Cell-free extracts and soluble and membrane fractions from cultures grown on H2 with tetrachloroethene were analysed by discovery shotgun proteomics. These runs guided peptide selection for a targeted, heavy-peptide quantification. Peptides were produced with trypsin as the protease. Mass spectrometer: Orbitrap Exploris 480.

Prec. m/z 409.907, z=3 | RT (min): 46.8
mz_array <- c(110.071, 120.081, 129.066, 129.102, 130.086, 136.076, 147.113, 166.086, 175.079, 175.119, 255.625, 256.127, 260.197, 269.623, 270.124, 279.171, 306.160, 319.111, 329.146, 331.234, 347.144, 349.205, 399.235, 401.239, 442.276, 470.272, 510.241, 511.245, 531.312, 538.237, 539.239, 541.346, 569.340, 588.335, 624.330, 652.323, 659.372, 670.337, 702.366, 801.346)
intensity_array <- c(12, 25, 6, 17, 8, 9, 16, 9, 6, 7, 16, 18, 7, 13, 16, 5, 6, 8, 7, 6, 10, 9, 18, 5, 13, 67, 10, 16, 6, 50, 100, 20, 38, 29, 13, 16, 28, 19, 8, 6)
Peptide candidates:
1) RIEAVAGAEALK (confidence 99%)
PTMs: none | Molecular formula: C53H94N16O17 | Calculated monoisotopic mass: 1226.6983 Da | Bonds covered: 8 of 11 | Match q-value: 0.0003 | Precursor neutral mass: 1226.699 Da | Residues the ladder does not order: R1-E3, A8-E9
Explained peaks: 147.11 -> y1, 260.20 -> y2, 331.23 -> y3, 531.31 -> y5, 588.34 -> y6, 659.37 -> y7, 399.24 -> b3, 470.27 -> b4, 569.34 -> b5, 349.21 -> b7²⁺, 129.10 -> y1-H2O, 130.09 -> y1-NH3, 442.28 -> a4, 541.35 -> a5, 329.15 -> internal AGAE